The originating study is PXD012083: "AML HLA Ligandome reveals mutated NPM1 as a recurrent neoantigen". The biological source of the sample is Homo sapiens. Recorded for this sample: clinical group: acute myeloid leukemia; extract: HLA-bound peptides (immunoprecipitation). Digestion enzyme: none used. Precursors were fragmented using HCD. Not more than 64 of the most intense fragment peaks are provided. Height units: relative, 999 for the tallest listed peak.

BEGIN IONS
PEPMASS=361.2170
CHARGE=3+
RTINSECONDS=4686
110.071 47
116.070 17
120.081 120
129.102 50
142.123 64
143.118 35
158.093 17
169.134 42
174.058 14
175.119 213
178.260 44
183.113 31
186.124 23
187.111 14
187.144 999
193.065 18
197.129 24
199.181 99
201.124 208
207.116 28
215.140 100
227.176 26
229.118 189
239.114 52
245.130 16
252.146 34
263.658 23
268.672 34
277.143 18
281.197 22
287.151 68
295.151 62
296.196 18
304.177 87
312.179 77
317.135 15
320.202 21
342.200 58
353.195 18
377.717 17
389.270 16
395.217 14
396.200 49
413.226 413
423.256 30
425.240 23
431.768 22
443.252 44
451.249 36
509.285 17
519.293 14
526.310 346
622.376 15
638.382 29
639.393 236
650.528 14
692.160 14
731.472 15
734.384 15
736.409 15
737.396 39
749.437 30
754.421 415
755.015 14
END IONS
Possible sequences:
1. TIIDIITHR | 99%
Molecular formula: C48H84N14O14
Bonds covered: 7 of 8
Observed mass: 1080.629 Da
Fragment assignments: [(175.119, "y1+"), (312.179, "y2+"), (413.226, "y3+"), (207.116, "y3++"), (526.310, "y4+"), (263.658, "y4++"), (639.393, "y5+"), (320.202, "y5++"), (754.421, "y6+"), (377.717, "y6++"), (252.146, "y6+++"), (215.140, "b2+"), (443.252, "b4+"), (158.093, "y1-NH3+"), (295.151, "y2-NH3+"), (395.217, "y3-H2O+"), (396.200, "y3-NH3+"), (509.285, "y4-NH3+"), (622.376, "y5-NH3+"), (736.409, "y6-H2O+"), (737.396, "y6-NH3+"), (197.129, "b2-H2O+"), (425.240, "b4-H2O+"), (187.144, "a2+"), (199.181, "internal II-CO"), (201.124, "internal ID-CO"), (227.176, "internal II"), (229.118, "internal ID"), (239.114, "internal TH"), (342.200, "internal IID"), (110.071, "imm. H")]